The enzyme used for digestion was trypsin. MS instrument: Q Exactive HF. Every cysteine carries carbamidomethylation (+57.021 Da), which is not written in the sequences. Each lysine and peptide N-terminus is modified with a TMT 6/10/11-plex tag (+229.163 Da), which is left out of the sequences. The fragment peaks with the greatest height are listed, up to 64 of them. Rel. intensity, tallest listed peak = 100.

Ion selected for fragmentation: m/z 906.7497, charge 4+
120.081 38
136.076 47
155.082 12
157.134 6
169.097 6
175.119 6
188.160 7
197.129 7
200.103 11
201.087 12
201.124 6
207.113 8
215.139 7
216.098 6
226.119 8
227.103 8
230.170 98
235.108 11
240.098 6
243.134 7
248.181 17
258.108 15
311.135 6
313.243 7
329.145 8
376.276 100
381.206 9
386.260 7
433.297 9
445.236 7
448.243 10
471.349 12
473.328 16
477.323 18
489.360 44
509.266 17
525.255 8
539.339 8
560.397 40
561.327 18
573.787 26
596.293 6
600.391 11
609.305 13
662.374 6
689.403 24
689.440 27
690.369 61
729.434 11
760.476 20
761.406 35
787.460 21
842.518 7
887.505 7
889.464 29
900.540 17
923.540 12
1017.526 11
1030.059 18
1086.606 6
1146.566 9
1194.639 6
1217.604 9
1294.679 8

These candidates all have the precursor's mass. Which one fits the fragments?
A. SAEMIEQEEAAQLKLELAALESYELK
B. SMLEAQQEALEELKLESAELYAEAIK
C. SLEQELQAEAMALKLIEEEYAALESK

B = SMLEAQQEALEELKLESAELYAEAIK. Matched b and y ion counts: 3 for A, 19 for B and 1 for C.

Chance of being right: 99%
What each peak is: imm. Y 136.08 | AQ internal 200.10 | EA internal 201.09 | YA-CO internal 207.11 | LE-CO internal 215.14 | whole tag 230.17 | YA internal 235.11 | QE-H2O internal 240.10 | LE internal 243.13 | QE internal 258.11 | EAQ-H2O internal 311.14 | EAQ internal 329.15 | y1 376.28 | b2 448.24 | y2-H2O 471.35 | y2 489.36 | y3 560.40 | b3 561.33 | ELK internal 600.39 | y10^2 662.37 | y4 689.44 | b4 690.37 | EELK internal 729.43 | y5 760.48 | b5 761.41 | b6 889.46 | y6 923.54 | b7 1017.53 | b14^2 1030.06 | b15^2 1086.61 | b8 1146.57 | b17^2 1194.64 | b9 1217.60 | b19^2 1294.68